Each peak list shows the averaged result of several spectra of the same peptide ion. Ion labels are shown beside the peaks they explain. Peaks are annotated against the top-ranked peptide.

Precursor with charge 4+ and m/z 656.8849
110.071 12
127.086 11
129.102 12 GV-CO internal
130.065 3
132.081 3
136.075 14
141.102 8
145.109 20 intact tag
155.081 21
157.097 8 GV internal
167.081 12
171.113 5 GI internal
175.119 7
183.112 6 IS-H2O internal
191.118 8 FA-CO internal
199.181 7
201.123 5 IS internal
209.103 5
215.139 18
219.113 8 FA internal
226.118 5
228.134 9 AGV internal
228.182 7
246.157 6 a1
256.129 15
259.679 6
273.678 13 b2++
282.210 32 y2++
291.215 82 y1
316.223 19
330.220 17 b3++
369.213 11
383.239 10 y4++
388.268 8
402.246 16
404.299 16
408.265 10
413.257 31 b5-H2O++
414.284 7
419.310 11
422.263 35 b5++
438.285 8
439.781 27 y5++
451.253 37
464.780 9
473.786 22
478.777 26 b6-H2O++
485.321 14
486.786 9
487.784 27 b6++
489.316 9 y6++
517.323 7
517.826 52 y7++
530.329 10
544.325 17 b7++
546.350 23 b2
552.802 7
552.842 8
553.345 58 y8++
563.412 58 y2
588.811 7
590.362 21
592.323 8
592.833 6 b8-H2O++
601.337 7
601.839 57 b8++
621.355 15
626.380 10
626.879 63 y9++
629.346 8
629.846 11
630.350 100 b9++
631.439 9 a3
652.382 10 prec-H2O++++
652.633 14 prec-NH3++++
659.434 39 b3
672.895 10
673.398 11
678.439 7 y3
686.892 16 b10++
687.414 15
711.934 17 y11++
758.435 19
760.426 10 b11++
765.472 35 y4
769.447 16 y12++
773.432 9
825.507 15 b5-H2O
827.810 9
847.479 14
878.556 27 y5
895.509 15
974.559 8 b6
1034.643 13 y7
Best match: [+144.1021]-EK[+144.1021]IPSMLDGIFAGVISDK[+144.1021]K[+144.1021]
Confidence: almost certain, 99%
Competing matches: none close
PTMs: an iTRAQ 4-plex tag on the N-terminus, an iTRAQ 4-plex tag on K2, an iTRAQ 4-plex tag on K18 and an iTRAQ 4-plex tag on K19
Formula: C108[13C]12H202N26[15N]4O32S
Calculated monoisotopic mass: 2623.5106 Da
Matched intensity: 65%

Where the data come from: Origin (species): Plasmodium falciparum. Fragmented by HCD.